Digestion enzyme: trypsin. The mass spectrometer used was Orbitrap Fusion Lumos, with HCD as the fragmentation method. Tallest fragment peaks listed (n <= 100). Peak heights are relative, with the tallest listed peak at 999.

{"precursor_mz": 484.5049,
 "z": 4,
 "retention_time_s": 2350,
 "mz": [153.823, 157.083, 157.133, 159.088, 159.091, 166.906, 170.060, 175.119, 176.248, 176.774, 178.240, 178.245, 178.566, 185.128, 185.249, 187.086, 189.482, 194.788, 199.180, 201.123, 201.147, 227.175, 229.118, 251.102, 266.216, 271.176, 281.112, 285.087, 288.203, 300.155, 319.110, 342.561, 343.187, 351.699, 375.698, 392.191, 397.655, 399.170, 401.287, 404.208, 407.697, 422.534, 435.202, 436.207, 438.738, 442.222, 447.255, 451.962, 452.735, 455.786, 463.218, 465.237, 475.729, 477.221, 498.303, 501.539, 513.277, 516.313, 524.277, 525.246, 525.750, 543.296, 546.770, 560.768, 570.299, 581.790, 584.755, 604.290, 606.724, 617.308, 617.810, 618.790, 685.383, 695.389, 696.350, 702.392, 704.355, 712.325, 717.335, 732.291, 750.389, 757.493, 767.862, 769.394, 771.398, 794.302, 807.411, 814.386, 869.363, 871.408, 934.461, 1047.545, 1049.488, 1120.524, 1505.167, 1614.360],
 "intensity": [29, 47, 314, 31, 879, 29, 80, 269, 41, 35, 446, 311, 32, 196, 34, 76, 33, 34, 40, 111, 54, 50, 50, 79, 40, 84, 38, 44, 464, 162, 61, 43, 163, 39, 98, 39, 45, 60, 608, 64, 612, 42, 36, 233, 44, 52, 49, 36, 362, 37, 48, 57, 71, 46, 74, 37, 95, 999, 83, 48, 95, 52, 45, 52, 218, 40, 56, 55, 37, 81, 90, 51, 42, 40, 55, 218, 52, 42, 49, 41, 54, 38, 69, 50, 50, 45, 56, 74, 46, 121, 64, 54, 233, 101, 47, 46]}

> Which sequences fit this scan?
1) LADYKNKVDDAWDLLR, 0.99

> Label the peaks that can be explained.
157.133 a2 | 159.091 immonium W | 175.119 y1 | 185.128 b2 | 199.180 internal LL-CO | 201.123 internal DL-CO | 201.147 y3²⁺ | 227.175 internal LL | 229.118 internal DL | 271.176 y2-NH3 | 288.203 y2 | 300.155 b3 | 343.187 y5-NH3²⁺ | 351.699 y5²⁺ | 401.287 y3 | 463.218 b4 | 498.303 y4-H2O | 516.313 y4 | 524.277 b9²⁺ | 581.790 b10²⁺ | 617.308 b11²⁺ | 617.810 b11²⁺ M+1 | 702.392 y5 | 767.862 b13²⁺ | 1047.545 b9

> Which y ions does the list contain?
y1, y2, y3, y4 and y5.

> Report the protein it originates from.
Laminin subunit alpha-2 (LAMA2, P24043), residues 1776 to 1791.